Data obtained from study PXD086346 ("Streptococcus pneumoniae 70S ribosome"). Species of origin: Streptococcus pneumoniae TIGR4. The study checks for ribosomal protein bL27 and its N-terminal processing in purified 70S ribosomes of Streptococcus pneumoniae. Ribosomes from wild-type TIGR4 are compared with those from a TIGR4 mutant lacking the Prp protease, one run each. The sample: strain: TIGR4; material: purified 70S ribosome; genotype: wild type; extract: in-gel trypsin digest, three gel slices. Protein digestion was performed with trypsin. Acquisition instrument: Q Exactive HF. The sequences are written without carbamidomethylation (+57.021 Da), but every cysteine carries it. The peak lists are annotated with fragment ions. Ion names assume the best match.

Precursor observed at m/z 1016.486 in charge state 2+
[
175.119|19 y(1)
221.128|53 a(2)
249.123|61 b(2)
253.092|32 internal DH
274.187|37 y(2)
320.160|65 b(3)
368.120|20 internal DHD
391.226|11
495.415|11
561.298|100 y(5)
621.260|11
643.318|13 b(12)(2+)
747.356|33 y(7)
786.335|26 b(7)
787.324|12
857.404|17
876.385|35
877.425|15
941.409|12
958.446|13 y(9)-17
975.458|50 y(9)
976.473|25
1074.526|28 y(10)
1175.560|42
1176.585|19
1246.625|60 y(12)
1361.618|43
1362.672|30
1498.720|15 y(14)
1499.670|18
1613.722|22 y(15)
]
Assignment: TFAVDHDATVVEADGTEVR, very high, 99%
Source protein: Putative zinc metalloprotease SP_0263 (SP_0263, Q97SR2); Observed mass: 2030.957 Da; Residues the ladder does not order: T1-F2, H6-D7, A8-T9, V11-E12, A13-D14, G15-E17